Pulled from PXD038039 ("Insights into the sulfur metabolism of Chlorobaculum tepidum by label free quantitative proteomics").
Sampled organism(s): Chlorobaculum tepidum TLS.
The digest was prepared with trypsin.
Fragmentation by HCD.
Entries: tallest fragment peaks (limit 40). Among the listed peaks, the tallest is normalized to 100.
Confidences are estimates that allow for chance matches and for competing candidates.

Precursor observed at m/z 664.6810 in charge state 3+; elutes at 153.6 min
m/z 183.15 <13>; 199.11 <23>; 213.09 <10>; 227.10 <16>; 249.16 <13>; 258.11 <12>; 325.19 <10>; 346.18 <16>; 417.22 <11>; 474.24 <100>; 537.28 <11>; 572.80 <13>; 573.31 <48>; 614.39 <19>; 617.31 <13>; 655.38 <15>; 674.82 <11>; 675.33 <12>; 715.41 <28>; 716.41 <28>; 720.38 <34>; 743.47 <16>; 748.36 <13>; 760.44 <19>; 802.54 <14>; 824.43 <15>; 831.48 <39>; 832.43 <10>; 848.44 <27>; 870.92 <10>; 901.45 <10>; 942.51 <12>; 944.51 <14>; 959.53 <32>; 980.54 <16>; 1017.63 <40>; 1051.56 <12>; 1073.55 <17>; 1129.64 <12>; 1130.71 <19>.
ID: VPLSETFGLEAGAFVGAGGGR - 90%
PTMs: none
Molecular formula: C89H138N24O28
Theoretical neutral mass: 1991.0112 Da
Mass error: +5.0 ppm
Bond coverage: 8 of 20
Protein's organism: Chlorobaculum tepidum
Order taken from the database: V1-L9, G12-A13, G18-R21
Fragment ions: y4 346.18, y5 417.22, y6 474.24, y7 573.31, y8 720.38, y10 848.44, b9 944.51, b10 1073.55, int. EAG 258.11